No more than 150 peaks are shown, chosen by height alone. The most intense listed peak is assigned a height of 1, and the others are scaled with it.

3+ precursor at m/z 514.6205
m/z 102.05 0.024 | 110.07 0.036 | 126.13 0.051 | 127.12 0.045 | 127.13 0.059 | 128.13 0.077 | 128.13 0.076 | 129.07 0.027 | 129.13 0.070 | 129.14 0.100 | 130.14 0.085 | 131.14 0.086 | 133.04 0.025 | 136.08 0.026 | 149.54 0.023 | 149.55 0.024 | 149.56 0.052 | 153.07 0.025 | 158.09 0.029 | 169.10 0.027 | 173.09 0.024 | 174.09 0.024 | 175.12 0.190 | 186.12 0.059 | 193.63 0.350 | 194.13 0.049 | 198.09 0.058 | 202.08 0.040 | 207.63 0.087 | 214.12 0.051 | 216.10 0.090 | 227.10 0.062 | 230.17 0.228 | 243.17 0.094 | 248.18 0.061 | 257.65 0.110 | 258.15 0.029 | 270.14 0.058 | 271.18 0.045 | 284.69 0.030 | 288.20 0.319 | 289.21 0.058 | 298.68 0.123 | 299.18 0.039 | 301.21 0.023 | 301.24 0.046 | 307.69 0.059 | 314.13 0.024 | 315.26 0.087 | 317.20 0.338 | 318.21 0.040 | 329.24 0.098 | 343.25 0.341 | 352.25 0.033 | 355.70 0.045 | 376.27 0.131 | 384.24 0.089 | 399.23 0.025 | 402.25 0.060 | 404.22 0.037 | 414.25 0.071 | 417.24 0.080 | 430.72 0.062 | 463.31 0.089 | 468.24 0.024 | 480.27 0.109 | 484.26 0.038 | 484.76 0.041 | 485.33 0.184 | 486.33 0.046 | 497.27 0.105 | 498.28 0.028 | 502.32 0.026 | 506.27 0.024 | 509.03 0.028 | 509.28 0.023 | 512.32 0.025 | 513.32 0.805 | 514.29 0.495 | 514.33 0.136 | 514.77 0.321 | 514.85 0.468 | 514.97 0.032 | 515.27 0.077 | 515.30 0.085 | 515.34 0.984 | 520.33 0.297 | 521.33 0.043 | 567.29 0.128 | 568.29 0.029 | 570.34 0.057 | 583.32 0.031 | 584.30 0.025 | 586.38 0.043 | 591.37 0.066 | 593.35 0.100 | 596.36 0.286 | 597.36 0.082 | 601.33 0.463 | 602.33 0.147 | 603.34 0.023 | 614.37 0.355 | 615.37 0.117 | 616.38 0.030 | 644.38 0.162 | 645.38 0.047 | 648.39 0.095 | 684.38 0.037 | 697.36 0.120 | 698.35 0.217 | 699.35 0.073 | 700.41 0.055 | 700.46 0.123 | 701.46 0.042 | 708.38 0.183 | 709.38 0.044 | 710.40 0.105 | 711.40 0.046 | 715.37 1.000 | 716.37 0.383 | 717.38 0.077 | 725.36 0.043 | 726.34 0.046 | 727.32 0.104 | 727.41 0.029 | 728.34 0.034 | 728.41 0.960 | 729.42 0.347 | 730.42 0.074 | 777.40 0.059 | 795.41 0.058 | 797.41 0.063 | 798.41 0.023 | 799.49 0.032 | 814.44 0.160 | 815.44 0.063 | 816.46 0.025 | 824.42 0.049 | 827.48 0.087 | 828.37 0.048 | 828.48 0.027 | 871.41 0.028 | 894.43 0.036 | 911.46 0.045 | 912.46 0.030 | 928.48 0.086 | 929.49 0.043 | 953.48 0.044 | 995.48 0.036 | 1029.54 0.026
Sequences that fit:
* [+229.1629]-SPVTNVNSPEIR: very strong, 99%
Molecular formula: C63[13C]4H113N18[15N]O22 | Precursor mass error: -1.0 ppm | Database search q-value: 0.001 | From protein: lytic cellulose monooxygenase (C4-dehydrogenating) (CTHT_0022130, G0S408) | Location: 45-56 | Protein's organism: Chaetomium thermophilum | Measured neutral mass: 1540.840 Da | Specificity: one end was not made by the enzyme | Order not fixed by the main ion series: none
Ion assignments:
y1: 175.12
y2: 288.20
y3: 417.24
y4++: 257.65
y5: 601.33
y6: 715.37
y7: 814.44
y8: 928.48
y9: 1029.54
b1: 317.20
b2: 414.25
b4: 614.37
b5: 728.41
b6: 827.48
y1-NH3: 158.09
y2-NH3: 271.18
y3-H2O: 399.23
y4-NH3: 497.27
y5-H2O: 583.32
y5-NH3: 584.30
y6-H2O: 697.36
y6-NH3: 698.35
y7-NH3: 797.41
y8-NH3: 911.46
y9-H2O++: 506.27
b4-H2O: 596.36
b5-H2O: 710.40
a3: 485.33
a4: 586.38
a6: 799.49
internal NS-CO: 174.09
internal NV-CO: 186.12
internal TN-H2O: 198.09
internal NS: 202.08
internal NV: 214.12
internal TN: 216.10
internal PE: 227.10
internal SPE: 314.13
E immonium: 102.05
intact tag: 230.17
reporter: 126.13
reporter: 127.12
reporter: 127.13
reporter: 128.13
reporter: 128.13
reporter: 129.13
reporter: 129.14
reporter: 130.14
reporter: 131.14
y4++ isotope: 258.15
y2 isotope: 289.21
b1 isotope: 318.21
a3 isotope: 486.33
y4-NH3 isotope: 498.28
b4-H2O isotope: 597.36
y5 isotope: 602.33
y5 2nd isotope: 603.34
b4 isotope: 615.37
y6-NH3 isotope: 699.35
b5-H2O isotope: 711.40
y6 isotope: 716.37
y6 2nd isotope: 717.38
b5 isotope: 729.42
b5 2nd isotope: 730.42
y7 isotope: 815.44
b6 isotope: 828.48
y8-NH3 isotope: 912.46
y8 isotope: 929.49

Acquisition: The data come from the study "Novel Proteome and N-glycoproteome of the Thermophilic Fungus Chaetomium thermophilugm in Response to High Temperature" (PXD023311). The material is from Thermochaetoides thermophila. Experimental condition: strain: CGMCC 3.17990; material: mycelium; medium: CCM medium; time: 3 days growth; temperature: 30, 50 and 55 °C mixed in one TMT set; fraction: 2. Digestion was done with trypsin. How were the spectra acquired? On Q Exactive Plus, using HCD.